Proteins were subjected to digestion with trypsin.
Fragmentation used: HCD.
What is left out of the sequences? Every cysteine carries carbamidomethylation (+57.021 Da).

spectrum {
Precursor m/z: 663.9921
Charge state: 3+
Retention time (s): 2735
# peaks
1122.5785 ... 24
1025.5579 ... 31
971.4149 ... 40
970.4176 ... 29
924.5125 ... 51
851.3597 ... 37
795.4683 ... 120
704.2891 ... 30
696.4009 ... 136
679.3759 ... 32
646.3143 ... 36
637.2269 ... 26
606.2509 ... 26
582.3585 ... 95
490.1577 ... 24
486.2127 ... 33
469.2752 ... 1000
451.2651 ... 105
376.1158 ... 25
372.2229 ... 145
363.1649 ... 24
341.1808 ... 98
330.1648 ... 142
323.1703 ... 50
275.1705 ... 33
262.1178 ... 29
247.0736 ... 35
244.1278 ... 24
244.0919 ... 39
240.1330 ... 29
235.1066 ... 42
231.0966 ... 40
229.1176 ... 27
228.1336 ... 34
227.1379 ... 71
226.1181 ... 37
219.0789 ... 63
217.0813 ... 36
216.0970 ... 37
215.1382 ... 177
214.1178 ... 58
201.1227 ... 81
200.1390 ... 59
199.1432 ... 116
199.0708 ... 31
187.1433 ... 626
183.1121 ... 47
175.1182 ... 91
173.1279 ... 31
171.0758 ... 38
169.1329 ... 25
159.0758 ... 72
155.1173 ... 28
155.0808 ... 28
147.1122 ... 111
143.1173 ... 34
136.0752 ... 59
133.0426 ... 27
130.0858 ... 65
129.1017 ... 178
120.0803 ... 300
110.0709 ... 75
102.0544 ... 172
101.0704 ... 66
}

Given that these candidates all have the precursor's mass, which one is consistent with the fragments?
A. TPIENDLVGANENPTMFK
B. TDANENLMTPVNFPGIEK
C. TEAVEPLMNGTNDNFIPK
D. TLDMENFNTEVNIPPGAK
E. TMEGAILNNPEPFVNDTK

Option: D; peptide: TLDMENFNTEVNIPPGAK. Matched b and y ions: 1 for A, 2 for B, 2 for C, 13 for D and 1 for E.

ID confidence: 0.99
Fragment assignments: 147.11 = y(1) | 275.17 = y(3) | 372.22 = y(4) | 469.28 = y(5) | 582.36 = y(6) | 696.40 = y(7) | 795.47 = y(8) | 924.51 = y(9) | 1025.56 = y(10) | 215.14 = b(2) | 330.16 = b(3) | 704.29 = b(6) | 851.36 = b(7) | 129.10 = y(1)-H2O | 130.09 = y(1)-NH3 | 200.14 = y(2)-H2O | 201.12 = y(2)-NH3 | 679.38 = y(7)-NH3 | 1122.58 = y(11)-NH3 | 187.14 = a(2) | 155.08 = internal PG | 214.12 = internal VN | 216.10 = internal NT | 219.08 = internal DM-CO | 226.12 = internal PGA | 228.13 = internal NI | 229.12 = internal LD | 231.10 = internal TE | 244.09 = internal EN | 247.07 = internal DM | 262.12 = internal NF | 323.17 = internal PPGA | 363.16 = internal FNT | 376.12 = internal DME | 490.16 = internal DMEN | 102.05 = E immonium | 120.08 = F immonium